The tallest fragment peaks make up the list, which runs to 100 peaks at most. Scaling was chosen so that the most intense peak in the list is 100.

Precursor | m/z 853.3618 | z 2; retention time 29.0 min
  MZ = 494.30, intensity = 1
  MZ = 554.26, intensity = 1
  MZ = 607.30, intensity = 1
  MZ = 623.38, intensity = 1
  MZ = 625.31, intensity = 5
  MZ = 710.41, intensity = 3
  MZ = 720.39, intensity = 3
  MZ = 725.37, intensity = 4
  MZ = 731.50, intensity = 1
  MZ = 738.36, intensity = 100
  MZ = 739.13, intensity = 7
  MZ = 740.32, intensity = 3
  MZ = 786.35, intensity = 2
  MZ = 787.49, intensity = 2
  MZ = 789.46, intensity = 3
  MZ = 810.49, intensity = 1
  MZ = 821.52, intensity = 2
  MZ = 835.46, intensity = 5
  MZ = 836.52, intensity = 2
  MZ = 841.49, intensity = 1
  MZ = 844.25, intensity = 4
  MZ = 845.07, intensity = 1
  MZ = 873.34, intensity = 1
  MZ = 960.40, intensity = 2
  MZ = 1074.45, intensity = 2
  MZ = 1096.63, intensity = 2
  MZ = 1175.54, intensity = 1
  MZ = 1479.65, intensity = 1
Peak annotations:
786.35	y6
844.25	p-H2O 2+
Plausible peptides: {"LIGSC(cam)TNSSYEDM(ox)GR": "90%"}
Theoretical neutral mass: 1704.7083 Da
Share of listed intensity explained: 3%
Bond coverage: 1 of 14
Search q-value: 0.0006
From protein: Aconitate hydratase, mitochondrial (ACO2, Q99798)
Location: 381-395
Precursor neutral mass: 1704.709 Da
Cleavage: one end was not made by the enzyme

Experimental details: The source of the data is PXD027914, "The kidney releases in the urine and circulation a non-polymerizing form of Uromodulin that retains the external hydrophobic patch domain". The biological material was derived from Homo sapiens. The sample: method: Orbitrap Fusion Lumos, trypsin digest, CID. The proteins had been digested by trypsin. Which fragmentation method? CID. Fragment m/z values are accurate only to about 0.5.